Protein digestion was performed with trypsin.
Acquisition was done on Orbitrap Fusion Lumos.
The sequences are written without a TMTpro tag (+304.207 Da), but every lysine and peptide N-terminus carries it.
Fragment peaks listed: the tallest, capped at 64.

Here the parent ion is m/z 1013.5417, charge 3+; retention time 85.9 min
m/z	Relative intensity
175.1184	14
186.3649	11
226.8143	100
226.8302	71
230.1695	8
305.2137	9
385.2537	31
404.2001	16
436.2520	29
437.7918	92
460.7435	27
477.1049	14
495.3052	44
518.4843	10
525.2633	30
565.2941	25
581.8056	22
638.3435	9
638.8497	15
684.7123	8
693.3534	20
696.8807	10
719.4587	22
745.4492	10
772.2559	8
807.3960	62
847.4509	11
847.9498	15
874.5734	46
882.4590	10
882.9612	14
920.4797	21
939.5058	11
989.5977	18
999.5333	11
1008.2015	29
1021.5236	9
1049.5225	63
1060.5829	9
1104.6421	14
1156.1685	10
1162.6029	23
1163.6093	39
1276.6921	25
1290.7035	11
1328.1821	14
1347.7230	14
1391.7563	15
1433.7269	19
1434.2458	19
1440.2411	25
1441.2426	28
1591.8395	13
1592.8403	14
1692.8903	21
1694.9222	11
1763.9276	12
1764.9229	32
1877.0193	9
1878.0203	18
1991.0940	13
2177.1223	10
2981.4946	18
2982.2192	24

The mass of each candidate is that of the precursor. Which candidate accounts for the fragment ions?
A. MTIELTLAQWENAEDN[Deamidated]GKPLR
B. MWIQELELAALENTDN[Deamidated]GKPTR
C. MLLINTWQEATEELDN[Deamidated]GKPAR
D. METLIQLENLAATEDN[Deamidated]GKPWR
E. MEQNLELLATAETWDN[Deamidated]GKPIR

MEQNLELLATAETWDN[Deamidated]GKPIR (E). In terms of matched b and y ions, the counts are 8 for A, 3 for B, 3 for C, 3 for D and 21 for E.

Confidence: confident
Ion assignments: 175.1184: y1, 305.2137: intact tag, 385.2537: y3, 436.2520: b1, 437.7918: y5^2+, 495.3052: y6^2+, 565.2941: b2, 693.3534: b3, 807.3960: b4, 874.5734: y5, 882.4590: y13^2+, 882.9612: y13^2+ 13C, 920.4797: b5, 989.5977: y6, 1021.5236: a6, 1049.5225: b6, 1104.6421: y7, 1162.6029: b7, 1290.7035: y8, 1391.7563: y9, 1591.8395: y11, 1592.8403: y11 13C, 1692.8903: y12, 1763.9276: y13, 1877.0193: y14, 1878.0203: y14 13C